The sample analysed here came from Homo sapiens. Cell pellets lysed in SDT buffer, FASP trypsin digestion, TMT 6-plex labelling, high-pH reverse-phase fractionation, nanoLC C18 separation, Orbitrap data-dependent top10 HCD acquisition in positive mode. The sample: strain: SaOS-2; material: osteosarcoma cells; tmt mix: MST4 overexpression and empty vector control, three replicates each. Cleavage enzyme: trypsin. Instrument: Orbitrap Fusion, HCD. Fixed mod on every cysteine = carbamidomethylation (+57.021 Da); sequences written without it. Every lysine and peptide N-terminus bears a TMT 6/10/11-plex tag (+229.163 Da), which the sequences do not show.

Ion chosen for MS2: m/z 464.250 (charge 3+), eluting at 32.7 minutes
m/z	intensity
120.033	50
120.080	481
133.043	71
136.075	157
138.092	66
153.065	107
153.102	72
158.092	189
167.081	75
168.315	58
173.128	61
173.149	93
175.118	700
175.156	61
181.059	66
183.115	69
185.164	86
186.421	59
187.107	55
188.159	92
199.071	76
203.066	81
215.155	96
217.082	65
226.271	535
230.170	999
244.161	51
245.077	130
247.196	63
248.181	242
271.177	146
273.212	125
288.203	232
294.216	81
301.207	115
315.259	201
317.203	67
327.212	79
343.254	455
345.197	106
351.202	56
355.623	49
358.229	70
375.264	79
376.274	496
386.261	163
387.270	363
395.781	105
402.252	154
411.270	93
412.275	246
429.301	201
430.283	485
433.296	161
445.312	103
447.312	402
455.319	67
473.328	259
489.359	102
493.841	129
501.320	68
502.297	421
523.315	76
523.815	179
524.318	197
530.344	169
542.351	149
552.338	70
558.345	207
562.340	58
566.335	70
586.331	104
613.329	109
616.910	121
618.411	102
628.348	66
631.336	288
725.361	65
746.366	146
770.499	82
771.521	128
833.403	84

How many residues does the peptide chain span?
A total of 10 residues.

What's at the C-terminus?
Arginine (R)

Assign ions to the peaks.
y1 = 175.118; y2 = 288.203; y3 = 387.270; y4 = 502.297; y5 = 631.336; y6 = 746.366; y7 = 833.403; b1 = 343.254; b2 = 430.283; b3 = 558.345; y1-17 = 158.092; y2-17 = 271.177; y5-18 = 613.329; b2-18 = 412.275; b4-17 = 628.348; a1 = 315.259; a3 = 530.344; whole tag = 230.170

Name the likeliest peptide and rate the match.
LSQSDEDVIR
Est. probability: 0.99

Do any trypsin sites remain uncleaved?
No site was missed.